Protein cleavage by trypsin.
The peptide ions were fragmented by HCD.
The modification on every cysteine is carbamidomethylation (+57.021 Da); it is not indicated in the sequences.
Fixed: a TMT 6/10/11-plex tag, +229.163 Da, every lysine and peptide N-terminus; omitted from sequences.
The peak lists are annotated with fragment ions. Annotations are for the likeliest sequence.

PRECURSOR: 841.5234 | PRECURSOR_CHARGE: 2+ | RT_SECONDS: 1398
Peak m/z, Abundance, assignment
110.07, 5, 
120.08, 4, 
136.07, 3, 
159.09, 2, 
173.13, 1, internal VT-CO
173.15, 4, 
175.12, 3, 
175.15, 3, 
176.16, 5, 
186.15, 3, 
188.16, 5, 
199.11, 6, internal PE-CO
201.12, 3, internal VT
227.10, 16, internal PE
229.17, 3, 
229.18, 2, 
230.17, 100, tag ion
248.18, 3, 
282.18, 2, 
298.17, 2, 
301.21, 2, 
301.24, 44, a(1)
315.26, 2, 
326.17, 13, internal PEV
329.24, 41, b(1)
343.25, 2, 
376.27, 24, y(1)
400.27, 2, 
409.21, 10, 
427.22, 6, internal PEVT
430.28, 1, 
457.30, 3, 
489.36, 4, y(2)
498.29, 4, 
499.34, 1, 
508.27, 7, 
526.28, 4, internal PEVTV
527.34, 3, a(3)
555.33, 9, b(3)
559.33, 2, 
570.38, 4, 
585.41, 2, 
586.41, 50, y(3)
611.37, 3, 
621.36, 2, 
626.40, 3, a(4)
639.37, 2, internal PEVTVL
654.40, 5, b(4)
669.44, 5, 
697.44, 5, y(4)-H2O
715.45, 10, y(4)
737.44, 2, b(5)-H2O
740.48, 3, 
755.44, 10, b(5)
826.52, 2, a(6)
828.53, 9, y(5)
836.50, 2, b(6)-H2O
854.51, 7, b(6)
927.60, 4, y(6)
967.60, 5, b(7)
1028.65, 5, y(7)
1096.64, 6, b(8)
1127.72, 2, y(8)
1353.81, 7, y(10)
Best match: VPEVTVLEPLK
Estimated probability: 99%
Chemical formula: C73[13C]8H138N14[15N]2O21
Monoisotopic mass: 1681.0432 Da
Share of listed intensity explained: 80%
Cleavages seen: 9 of 10
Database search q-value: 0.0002
Precursor neutral mass: 1681.032 Da